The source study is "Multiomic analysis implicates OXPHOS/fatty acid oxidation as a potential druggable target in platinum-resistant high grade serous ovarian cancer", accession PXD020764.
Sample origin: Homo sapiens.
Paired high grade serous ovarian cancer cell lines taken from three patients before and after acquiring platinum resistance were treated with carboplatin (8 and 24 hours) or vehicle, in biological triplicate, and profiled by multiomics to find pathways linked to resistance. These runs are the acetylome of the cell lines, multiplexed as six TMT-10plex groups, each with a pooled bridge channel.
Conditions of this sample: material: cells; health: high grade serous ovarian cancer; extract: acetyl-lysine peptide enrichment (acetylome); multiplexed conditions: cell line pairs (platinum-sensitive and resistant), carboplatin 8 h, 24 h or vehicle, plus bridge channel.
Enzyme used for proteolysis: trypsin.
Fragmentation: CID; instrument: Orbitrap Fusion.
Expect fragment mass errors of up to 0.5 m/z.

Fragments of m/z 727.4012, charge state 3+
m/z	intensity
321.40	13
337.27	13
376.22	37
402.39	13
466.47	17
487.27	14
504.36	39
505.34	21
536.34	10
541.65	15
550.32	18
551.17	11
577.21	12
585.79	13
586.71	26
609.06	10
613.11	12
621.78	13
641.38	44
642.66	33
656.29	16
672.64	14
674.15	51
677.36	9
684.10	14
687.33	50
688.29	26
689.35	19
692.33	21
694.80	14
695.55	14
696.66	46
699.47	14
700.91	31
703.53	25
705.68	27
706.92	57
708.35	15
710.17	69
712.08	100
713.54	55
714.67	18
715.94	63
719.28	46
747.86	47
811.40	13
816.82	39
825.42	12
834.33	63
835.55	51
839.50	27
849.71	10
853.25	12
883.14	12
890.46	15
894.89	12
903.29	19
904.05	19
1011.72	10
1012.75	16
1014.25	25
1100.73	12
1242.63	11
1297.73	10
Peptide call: [TMT6plex]-GDK[Acetyl]DFPPAAAQVAHQK[TMT6plex]
Probability correct: 99%
Could also be: nothing close
Modified residues: a TMT 6/10/11-plex tag on the N-terminus, acetylation on K3 and a TMT 6/10/11-plex tag on K16
Formula: C92[13C]8H156N24[15N]2O28
Protein match: Death-associated protein 1 (DAP, P51397)
Species: Homo sapiens
Explained peaks: 376.22 (y1); 504.36 (y2); 641.38 (y3); 321.40 (y3(2+)); 811.40 (y5); 674.15 (y11(2+)); 747.86 (y12(2+)); 890.46 (y14(2+)); 687.33 (b4); 834.33 (b5); 466.47 (b6(2+)); 550.32 (b8(2+)); 585.79 (b9(2+)); 621.78 (b10(2+)); 487.27 (y2-NH3); 688.29 (b4 iso1)